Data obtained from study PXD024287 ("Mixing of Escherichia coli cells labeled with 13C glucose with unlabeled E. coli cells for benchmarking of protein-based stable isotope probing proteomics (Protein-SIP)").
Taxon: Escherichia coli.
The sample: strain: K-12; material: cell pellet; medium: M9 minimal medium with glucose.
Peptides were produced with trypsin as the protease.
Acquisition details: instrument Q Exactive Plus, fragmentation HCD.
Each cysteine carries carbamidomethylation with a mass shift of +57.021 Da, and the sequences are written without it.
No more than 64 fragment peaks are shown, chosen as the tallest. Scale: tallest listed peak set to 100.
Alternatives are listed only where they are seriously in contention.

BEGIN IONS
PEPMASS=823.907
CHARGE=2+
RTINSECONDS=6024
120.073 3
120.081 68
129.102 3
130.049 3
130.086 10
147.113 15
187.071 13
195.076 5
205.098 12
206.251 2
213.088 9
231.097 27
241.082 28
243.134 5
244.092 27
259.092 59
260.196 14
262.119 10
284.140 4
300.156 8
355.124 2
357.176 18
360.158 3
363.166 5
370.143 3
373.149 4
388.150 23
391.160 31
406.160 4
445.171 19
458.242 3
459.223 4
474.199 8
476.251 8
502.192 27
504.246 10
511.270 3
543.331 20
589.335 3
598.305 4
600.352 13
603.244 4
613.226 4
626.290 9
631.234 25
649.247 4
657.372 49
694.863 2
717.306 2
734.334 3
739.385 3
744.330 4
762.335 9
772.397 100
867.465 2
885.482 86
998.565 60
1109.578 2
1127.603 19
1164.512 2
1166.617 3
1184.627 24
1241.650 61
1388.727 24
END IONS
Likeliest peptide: EEFGGELIDGGPWLK 0.99
Matched intensity: 89%
Backbone bonds with an ion: 12 of 14
Protein: Isocitrate dehydrogenase [NADP] (icd, P08200)
Position in protein: 251-265
Organism: Escherichia coli
Observed mass: 1645.799 Da
Order not fixed by the main ion series: P12-W13
Peak annotations: 120.081 (imm(F)); 129.102 (y1-H2O); 130.086 (y1-NH3); 147.113 (y1); 187.071 (int. GE); 205.098 (int. FG); 231.097 (a2); 241.082 (b2-H2O); 243.134 (int. EL); 244.092 (int. GGE); 259.092 (b2); 260.196 (y2); 262.119 (int. FGG); 284.140 (int. PW); 300.156 (int. GEL); 357.176 (int. GGEL); 388.150 (b3-H2O); 391.160 (int. EFGG); 406.160 (b3); 445.171 (b4-H2O); 502.192 (b5-H2O); 543.331 (y4); 600.352 (y5); 631.234 (b6-H2O); 649.247 (b6); 657.372 (y6); 694.863 (y13²⁺); 734.334 (a7); 762.335 (b7); 772.397 (y7); 867.465 (y8-H2O); 885.482 (y8); 998.565 (y9); 1127.603 (y10); 1166.617 (y11-H2O); 1184.627 (y11); 1241.650 (y12); 1388.727 (y13)